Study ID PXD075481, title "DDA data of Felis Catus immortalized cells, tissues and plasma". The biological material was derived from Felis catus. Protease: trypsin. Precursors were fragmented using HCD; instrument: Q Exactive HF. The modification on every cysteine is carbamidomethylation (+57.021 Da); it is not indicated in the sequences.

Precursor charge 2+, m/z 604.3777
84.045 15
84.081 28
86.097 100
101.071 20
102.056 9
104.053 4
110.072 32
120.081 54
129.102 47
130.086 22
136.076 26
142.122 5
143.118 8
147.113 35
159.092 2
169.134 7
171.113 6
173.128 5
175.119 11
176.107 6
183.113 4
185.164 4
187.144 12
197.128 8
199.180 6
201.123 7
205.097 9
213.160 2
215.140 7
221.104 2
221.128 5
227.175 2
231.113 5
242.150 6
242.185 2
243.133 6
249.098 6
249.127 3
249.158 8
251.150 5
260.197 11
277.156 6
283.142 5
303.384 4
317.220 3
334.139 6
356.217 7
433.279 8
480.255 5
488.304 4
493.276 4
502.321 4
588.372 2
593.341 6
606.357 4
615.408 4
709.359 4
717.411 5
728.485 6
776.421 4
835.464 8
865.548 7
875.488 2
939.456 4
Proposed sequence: LTQHLLELLK
Certainty: very strong, 99%
Competing matches: none
Molecular formula: C56H98N14O15; Theoretical neutral mass: 1206.7336 Da; Mass error: +6.0 ppm; Explained intensity: 64%; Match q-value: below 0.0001; Source protein: Thioesterase domain-containing protein (ACOT13, A0ABI7ZDU6); Protein's organism: Felis catus; Measured neutral mass: 1206.741 Da; Residues whose order the peaks leave open: L1-T2
Identified fragments:
84.045 15 imm. E-H2O
84.081 28 imm. K-NH3
86.097 100 imm. L/I
101.071 20 imm. Q
102.056 9 imm. E
104.053 4 none
110.072 32 imm. H
120.081 54 none
129.102 47 y1-H2O
130.086 22 y1-NH3
136.076 26 none
142.122 5 none
143.118 8 none
147.113 35 y1
159.092 2 none
169.134 7 none
171.113 6 none
173.128 5 none
175.119 11 none
176.107 6 none
183.113 4 none
185.164 4 none
187.144 12 a2
197.128 8 b2-H2O
199.180 6 internal LL-CO
201.123 7 none
205.097 9 none
213.160 2 none
215.140 7 b2
221.104 2 none
221.128 5 none
227.175 2 internal LL
231.113 5 none
242.150 6 none
242.185 2 y2-H2O
243.133 6 internal LE
249.098 6 none
249.127 3 none
249.158 8 none
251.150 5 internal HL
260.197 11 y2
277.156 6 none
283.142 5 none
303.384 4 none
317.220 3 none
334.139 6 none
356.217 7 internal LLE
433.279 8 y7 2+
480.255 5 b4
488.304 4 y8-H2O 2+
493.276 4 internal HLLE
502.321 4 y4
588.372 2 none
593.341 6 b5
606.357 4 none
615.408 4 y5
709.359 4 none
717.411 5 none
728.485 6 y6
776.421 4 none
835.464 8 b7
865.548 7 y7
875.488 2 none
939.456 4 none